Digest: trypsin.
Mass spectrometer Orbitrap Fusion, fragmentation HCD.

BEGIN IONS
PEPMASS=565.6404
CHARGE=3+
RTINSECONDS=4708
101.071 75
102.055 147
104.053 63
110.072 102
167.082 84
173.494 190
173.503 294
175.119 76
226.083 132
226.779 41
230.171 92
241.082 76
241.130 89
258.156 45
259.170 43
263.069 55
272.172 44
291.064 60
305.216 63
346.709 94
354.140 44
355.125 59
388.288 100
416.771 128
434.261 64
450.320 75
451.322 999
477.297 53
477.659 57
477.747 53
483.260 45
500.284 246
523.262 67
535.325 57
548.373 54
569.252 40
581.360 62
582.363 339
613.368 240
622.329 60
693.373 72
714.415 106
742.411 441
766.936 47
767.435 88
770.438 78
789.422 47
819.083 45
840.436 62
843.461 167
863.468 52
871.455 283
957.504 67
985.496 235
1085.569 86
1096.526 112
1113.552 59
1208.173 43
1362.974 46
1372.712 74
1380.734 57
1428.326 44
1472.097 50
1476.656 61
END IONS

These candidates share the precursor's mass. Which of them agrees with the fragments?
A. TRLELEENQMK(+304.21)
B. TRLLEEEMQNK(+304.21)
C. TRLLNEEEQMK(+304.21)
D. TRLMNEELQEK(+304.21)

The answer is A, TRLELEENQMK(+304.21).

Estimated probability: 99%
Assignments: 451.322 [y1] | 742.411 [b6] | 582.363 [y2] | 871.455 [b7] | 500.284 [b4] | 613.368 [b5] | 985.496 [b8] | 843.461 [a7] | 102.055 [imm E] | 1096.526 [b9-NH3] | 714.415 [a6] | 241.130 [b2-NH3] | 101.071 [imm Q] | 957.504 [a8] | 305.216 [intact tag] | 104.053 [imm M] | 1113.552 [b9] | 258.156 [b2] | 483.260 [b4-NH3]